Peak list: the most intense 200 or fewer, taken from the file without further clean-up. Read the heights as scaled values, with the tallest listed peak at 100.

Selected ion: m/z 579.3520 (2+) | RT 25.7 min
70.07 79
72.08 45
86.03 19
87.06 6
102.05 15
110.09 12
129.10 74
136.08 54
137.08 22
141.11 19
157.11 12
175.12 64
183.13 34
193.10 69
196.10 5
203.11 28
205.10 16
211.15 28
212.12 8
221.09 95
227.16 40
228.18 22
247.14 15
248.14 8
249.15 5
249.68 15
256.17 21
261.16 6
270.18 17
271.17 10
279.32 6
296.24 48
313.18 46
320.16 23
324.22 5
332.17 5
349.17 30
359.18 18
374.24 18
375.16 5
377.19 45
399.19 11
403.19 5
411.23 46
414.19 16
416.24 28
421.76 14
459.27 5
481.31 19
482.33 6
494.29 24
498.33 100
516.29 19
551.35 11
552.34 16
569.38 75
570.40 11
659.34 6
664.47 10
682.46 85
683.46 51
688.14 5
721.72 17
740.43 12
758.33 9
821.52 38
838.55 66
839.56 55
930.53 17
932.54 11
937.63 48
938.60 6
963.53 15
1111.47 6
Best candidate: GYVGVLAPLLR
Estimated confidence: almost certain
Close rivals: n/a
Modifications: none | Elemental formula: C55H92N14O13 | Explained intensity: 57% | Protein: Amine oxidase (LOC725007, A0A7M7IS24) | Protein positions: 206-216 | Cleavage: one end was not made by the enzyme | Residues whose order the peaks leave open: G1-Y2, P8-L10
Fragment annotation:
ion	m/z
imm(P)	70.07
imm(V)	72.08
imm(Y)	136.08
y1-H2O	157.11
y1	175.12
a2	193.10
int. PL	211.15
b2	221.09
int. VGV	256.17
int. GVL	270.18
y2-NH3	271.17
b3	320.16
b4-H2O	359.18
b4	377.19
y4-NH3	481.31
y4	498.33
y5-NH3	552.34
y5	569.38
y6	682.46
y6 isotope	683.46
y8-NH3	821.52
y8	838.55
y8 isotope	839.56
y9	937.63

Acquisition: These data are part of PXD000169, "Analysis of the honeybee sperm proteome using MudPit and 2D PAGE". The sample was obtained from Apis mellifera. The sample: material: sperm; time: adult male, 2-3 weeks after emergence; method: MudPIT, strong cation exchange then C18, Agilent QTOF. Proteolysis: trypsin.